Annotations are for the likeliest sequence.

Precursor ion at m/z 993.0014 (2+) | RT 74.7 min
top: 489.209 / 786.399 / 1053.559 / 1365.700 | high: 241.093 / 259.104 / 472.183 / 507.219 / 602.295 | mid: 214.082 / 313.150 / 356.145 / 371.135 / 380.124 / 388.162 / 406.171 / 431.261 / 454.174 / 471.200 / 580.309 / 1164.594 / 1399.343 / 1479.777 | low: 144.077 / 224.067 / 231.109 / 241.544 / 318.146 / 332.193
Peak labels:
ion	m/z
y4	332.193
y5	431.261
y8	786.399
y11	1053.559
y14	1365.700
b2	259.104
b3	406.171
b4	507.219
y12-NH3	1164.594
b2-H2O	241.093
b3-H2O	388.162
b4-H2O	489.209
b5-H2O	602.295
a1	144.077
a2	231.109
int(PSQ)	313.150
int(PEE)	356.145
int(PSQPGI)	580.309
Likeliest peptide: (+57.02)-NSFTIPSQPGIPEEVGAGK, low
Measured neutral mass: 1983.988 Da

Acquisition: The sample comes from Mus musculus. Sample conditions: material: soleus muscle fiber sarcoplasm, laser-microdissected; extract: tryptic digest. Proteins were digested with trypsin. The instrument in this experiment was Q Exactive.